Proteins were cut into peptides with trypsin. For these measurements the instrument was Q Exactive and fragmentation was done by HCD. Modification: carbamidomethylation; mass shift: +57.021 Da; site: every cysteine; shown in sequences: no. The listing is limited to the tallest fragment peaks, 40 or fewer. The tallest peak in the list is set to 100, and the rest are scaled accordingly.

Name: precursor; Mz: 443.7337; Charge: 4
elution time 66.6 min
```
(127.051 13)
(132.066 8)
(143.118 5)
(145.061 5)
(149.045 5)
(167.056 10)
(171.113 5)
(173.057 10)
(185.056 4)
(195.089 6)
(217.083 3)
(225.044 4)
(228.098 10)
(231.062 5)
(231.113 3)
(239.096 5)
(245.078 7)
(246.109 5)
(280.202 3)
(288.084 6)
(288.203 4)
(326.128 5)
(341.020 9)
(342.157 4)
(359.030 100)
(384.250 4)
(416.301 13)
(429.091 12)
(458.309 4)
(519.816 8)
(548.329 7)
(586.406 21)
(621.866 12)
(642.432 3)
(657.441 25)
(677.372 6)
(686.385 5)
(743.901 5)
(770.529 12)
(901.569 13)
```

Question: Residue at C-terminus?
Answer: It is lysine (K).

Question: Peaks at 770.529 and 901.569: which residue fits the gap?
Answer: The residue matching the gap of 131.040 is methionine (M), residue mass 131.040.

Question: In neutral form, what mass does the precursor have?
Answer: Result 1770.906 Da; calc: (m/z − 1.00728) × 4.

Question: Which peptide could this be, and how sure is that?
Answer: LGDDEFGHMLAGILRK
Chance of being right: 0.99
Other possibilities: nothing close

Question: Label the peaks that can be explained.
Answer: 657.44 -> y6; 586.41 -> y5; 901.57 -> y8; 416.30 -> y3; 770.53 -> y7; 621.87 -> y11++; 519.82 -> y9++; 548.33 -> y10++; 288.08 -> GDD internal; 677.37 -> y12-H2O++; 143.12 -> a2; 686.39 -> y12++; 171.11 -> b2; 743.90 -> y13++; 326.13 -> GHM internal; 342.16 -> FGH internal

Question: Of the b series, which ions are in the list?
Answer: b2.

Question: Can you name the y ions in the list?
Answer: y3, y5, y6, y7, y8, y9, y10, y11, y12 and y13.

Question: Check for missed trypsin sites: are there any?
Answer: Yes; the enzyme missed 1, after R15.